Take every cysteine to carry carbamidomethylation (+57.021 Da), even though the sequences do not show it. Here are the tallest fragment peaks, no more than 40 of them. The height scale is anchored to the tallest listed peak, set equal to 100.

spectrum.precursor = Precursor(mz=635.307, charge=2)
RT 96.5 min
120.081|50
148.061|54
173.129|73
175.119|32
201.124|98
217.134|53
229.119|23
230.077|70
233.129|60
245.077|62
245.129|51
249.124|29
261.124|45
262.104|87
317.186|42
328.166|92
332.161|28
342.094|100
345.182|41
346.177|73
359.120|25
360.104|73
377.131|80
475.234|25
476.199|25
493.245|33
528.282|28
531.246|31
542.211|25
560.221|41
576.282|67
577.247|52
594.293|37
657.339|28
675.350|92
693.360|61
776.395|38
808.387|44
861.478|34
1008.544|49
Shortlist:
1. LSPFTFTVDNE (0.99)
Mods: none; Calculated mass: 1268.5925 Da; Bonds covered: 6 of 10; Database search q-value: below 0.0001; Protein: V-type proton ATPase subunit a (Tcirg1, G3I3X8)
Ions assigned: 201.124 is b2, 675.350 is b6-H2O, 328.166 is int. PFT-H2O, 262.104 is y2, 377.131 is y3, 173.129 is a2, 360.104 is y3-NH3, 346.177 is int. PFT, 230.077 is int. DN, 245.077 is y2-NH3, 693.360 is b6, 148.061 is y1, 217.134 is int. PF-CO, 577.247 is y5, 245.129 is int. PF, 120.081 is imm F, 560.221 is y5-NH3, 776.395 is b7-H2O, 594.293 is int. PFTFT, 493.245 is int. PFTF, 249.124 is int. FT, 528.282 is b5-H2O, 332.161 is int. SPF, 476.199 is y4, 359.120 is y3-H2O

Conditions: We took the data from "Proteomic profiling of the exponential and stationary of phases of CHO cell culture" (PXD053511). The biological source of the sample is Cricetulus griseus. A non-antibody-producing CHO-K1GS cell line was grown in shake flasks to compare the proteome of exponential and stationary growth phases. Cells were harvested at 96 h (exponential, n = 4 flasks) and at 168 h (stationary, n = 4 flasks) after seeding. Sample details: strain: CHO-K1GS (non-antibody producing); material: cell pellet; medium: CD FortiCHO with 4 mM L-glutamine; treatment: cycloheximide before harvest; dose: 100 µg/ml for 5 min; time: 96 h (exponential phase). Peptides were generated by digestion with trypsin. Tandem mass spectra were obtained on Orbitrap Eclipse by means of HCD fragmentation.